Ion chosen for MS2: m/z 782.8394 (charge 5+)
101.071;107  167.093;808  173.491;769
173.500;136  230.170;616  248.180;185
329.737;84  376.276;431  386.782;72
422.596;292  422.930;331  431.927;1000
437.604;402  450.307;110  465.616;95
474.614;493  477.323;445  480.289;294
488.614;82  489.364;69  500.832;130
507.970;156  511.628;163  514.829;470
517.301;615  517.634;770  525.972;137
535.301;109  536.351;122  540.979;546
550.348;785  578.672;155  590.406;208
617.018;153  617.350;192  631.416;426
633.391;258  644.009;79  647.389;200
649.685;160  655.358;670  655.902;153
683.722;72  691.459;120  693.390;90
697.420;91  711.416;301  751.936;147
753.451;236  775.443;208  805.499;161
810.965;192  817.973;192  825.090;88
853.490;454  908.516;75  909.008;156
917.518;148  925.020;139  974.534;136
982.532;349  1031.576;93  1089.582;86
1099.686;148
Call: (tmt)-K(tmt)ALQEAH(cam)QQALDDLQAEEDK(tmt)VNTLTK(tmt)
Confidence in the match: 90%
Other candidates: none
Mods: a TMT 6/10/11-plex tag on the N-terminus, a TMT 6/10/11-plex tag on K1, carbamidomethylation on H7, a TMT 6/10/11-plex tag on K20 and a TMT 6/10/11-plex tag on K26; Theoretical neutral mass: 3909.1619 Da; Error: -0.3 ppm; Share of listed intensity explained: 67%; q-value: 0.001; Measured neutral mass: 3909.161 Da; Order taken from the database: K1-A2, L3-Q4, E18-D19, K20-V21
Ion assignments: [(431.927, "b_7+++"), (550.348, "b_6++"), (517.634, "b_9+++ M+1"), (655.358, "b_13+++"), (230.170, "whole tag"), (517.301, "b_9+++"), (540.979, "b_10+++"), (474.614, "b_8+++"), (514.829, "b_5++"), (853.490, "y_11++"), (477.323, "y_2"), (376.276, "y_1"), (631.416, "y_7++"), (982.532, "b_13++"), (711.416, "b_8++"), (753.451, "y_9++"), (590.406, "y_3"), (775.443, "b_9++"), (647.389, "b_7++"), (810.965, "b_10++"), (817.973, "y_10++"), (617.350, "b_12+++ M+1"), (805.499, "y_5"), (909.008, "y_12-NH3++"), (578.672, "b_11+++"), (617.018, "b_12+++"), (917.518, "y_12++"), (1099.686, "b_6"), (925.020, "b_12++"), (691.459, "y_4"), (450.307, "b_4++"), (101.071, "Q immonium"), (1031.576, "y_14++"), (329.737, "b_2++"), (908.516, "y_12-H2O++")]

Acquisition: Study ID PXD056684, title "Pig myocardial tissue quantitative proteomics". Sample species: Sus scrofa domesticus. Sample details: strain: Large White; material: myocardial tissue. The protease here was trypsin. The peptide ions were fragmented by HCD; the mass spectrometer was Orbitrap Fusion.